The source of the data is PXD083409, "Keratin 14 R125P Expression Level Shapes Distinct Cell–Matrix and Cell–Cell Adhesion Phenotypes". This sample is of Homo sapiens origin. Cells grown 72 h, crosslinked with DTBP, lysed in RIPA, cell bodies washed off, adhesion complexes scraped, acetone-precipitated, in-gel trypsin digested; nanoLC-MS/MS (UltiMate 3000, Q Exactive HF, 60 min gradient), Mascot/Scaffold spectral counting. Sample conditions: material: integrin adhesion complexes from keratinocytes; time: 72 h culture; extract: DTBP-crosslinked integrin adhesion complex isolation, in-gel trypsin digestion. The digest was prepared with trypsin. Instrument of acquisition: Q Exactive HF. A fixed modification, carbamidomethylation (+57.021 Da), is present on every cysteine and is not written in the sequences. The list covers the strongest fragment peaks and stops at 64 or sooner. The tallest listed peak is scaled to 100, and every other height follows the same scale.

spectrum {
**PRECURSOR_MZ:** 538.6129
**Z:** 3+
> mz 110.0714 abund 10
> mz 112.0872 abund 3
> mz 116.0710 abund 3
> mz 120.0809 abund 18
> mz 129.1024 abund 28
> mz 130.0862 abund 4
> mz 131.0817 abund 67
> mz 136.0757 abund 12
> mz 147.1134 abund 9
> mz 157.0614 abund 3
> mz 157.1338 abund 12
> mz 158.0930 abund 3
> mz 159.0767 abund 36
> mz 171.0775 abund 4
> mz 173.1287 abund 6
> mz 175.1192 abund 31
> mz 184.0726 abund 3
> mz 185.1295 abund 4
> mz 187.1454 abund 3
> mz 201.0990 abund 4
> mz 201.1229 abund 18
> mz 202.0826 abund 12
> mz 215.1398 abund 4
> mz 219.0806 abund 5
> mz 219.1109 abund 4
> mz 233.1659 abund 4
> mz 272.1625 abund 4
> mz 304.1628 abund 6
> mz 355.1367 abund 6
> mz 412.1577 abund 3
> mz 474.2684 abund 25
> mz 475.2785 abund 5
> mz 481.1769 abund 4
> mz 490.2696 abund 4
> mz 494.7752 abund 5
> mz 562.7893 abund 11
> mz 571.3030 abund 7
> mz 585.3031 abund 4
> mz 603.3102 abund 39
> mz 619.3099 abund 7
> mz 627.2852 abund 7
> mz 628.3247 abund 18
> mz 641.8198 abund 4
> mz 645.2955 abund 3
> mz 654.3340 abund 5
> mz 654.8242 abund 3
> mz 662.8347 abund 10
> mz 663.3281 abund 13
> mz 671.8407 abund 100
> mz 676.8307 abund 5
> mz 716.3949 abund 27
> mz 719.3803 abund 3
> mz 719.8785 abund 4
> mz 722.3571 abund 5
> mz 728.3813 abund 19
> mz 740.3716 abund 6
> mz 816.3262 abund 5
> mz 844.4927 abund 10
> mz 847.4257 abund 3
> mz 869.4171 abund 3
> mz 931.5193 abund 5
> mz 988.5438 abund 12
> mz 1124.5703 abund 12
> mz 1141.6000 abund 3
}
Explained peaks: 110.0714 (immonium H), 112.0872 (immonium R-NH3), 131.0817 (a2), 157.1338 (int AI-CO), 158.0930 (y1-NH3), 159.0767 (b2), 173.1287 (int IS-CO), 175.1192 (y1), 184.0726 (int SN-H2O), 185.1295 (int AI), 201.1229 (int IS), 202.0826 (int SN), 272.1625 (b3), 304.1628 (y2), 355.1367 (int SNH[+15.9949]), 412.1577 (int SNH[+15.9949]G), 474.2684 (y4), 494.7752 (y9++), 562.7893 (y10-NH3++), 571.3030 (y10++), 585.3031 (y5-H2O), 603.3102 (y5), 628.3247 (y11++), 662.8347 (y12-H2O++), 663.3281 (y12-NH3++), 671.8407 (y12++), 716.3949 (y6), 719.3803 (y13-H2O++), 719.8785 (y13-H2O++ 13C), 728.3813 (y13++), 844.4927 (y7), 931.5193 (y8), 988.5438 (y9), 1124.5703 (y10-NH3), 1141.6000 (y10)
Top hit: SAISNH[+15.9949]GSKIEGLER
Conf.: high, 90%
Molecular formula: C66H112N22O25 | Precursor error: -0.0 ppm | Bond coverage: 12 of 14 | Protein match: Laminin subunit alpha-3 (LAMA3, Q16787) | Location: 1879-1893 | Measured neutral mass: 1612.817 Da | Residues the ladder does not order: S1-A2, G12-L13